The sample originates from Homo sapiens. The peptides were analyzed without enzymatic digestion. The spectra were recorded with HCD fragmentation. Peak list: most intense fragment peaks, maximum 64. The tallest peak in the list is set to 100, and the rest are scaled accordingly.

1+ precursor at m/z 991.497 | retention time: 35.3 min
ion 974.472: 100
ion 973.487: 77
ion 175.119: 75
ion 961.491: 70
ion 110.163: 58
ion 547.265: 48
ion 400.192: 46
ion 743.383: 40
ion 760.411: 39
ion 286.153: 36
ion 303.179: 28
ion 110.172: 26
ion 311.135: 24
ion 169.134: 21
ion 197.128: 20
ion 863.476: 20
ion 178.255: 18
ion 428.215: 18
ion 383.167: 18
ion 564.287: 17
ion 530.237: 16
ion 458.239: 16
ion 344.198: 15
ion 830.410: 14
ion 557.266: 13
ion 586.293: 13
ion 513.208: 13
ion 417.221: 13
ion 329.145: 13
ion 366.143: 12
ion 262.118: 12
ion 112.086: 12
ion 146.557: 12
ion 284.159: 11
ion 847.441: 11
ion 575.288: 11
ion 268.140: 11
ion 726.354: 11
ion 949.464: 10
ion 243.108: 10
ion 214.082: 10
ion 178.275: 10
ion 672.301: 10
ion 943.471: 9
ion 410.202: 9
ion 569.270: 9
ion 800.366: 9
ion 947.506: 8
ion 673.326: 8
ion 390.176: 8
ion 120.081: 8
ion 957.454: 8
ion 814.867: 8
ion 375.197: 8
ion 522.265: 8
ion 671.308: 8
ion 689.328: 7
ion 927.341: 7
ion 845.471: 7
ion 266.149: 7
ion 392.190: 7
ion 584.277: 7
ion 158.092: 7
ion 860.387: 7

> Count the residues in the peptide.
9 residues in total.

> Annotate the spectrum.
imm R-NH3: 112.086
imm F: 120.081
internal PV-CO: 169.134
y1: 175.119
internal PV: 197.128
internal NQ: 243.108
internal FN: 262.118
internal SPV-H2O: 266.149
internal SPV: 284.159
y2: 303.179
b4-H2O: 311.135
b4: 329.145
internal PVF: 344.198
internal FNQ: 390.176
b5-H2O: 410.202
y3: 417.221
b5: 428.215
internal PVFN: 458.239
y4-NH3: 547.265
b6-H2O: 557.266
y4: 564.287
b6: 575.288
b7-H2O: 671.308
b7-NH3: 672.301
b7: 689.328
y6-NH3: 743.383
y6: 760.411
b8-NH3: 800.366
y7-NH3: 830.410
y7: 847.441
precursor-H2O: 973.487
precursor-NH3: 974.472

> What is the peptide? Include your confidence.
- GSSPVFNQR, 0.99

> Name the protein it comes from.
STAGA complex 65 subunit gamma (SUPT7L, O94864), residues 398 to 406.

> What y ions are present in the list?
y1, y2, y3, y4, y6 and y7.

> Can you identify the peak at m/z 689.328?
m/z 689.328: b7, the first 7 residues (GSSPVFN), charge 1+.

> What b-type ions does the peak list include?
b4, b5, b6 and b7.